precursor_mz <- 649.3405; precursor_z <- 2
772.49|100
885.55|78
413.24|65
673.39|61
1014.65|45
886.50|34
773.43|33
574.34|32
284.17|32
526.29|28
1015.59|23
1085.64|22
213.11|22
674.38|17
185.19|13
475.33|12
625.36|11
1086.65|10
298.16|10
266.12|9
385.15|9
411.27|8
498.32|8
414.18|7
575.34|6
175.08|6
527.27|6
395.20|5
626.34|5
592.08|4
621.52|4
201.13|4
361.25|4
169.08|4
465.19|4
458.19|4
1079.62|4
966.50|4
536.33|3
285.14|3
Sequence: DPAEIVVVNGER (high)
Molecular formula: C55H92N16O20
Calculated mass: 1296.6674 Da
Precursor error: -0.7 ppm
Precursor neutral mass: 1296.666 Da
Residues the ladder does not order: G10-E11
Marked peaks:
| m/z | ion |
|---|---|
| 175.08 | y1 |
| 185.19 | a2 |
| 213.11 | b2 |
| 266.12 | b3-18 |
| 284.17 | b3 |
| 361.25 | y3 |
| 385.15 | a4 |
| 395.20 | b4-18 |
| 413.24 | b4 |
| 414.18 | b4+i |
| 458.19 | y4-17 |
| 475.33 | y4 |
| 498.32 | a5 |
| 526.29 | b5 |
| 527.27 | b5+i |
| 574.34 | y5 |
| 575.34 | y5+i |
| 592.08 | y11(2+) |
| 625.36 | b6 |
| 626.34 | b6+i |
| 673.39 | y6 |
| 674.38 | y6+i |
| 772.49 | y7 |
| 773.43 | y7+i |
| 885.55 | y8 |
| 886.50 | y8+i |
| 966.50 | a10 |
| 1014.65 | y9 |
| 1015.59 | y9+i |
| 1085.64 | y10 |
| 1086.65 | y10+i |

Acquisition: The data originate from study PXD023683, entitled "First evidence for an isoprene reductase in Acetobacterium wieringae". Conditions of this sample: organism: enrichment culture (Acetobacterium wieringae and Comamonas sp.); material: cells; medium: H2/bicarbonate minimal medium; treatment: isoprene; time: 10 days. Proteolysis was carried out with trypsin. Instrument: Orbitrap Fusion Lumos; fragmentation: HCD. Fragment m/z values are accurate only to about 0.5.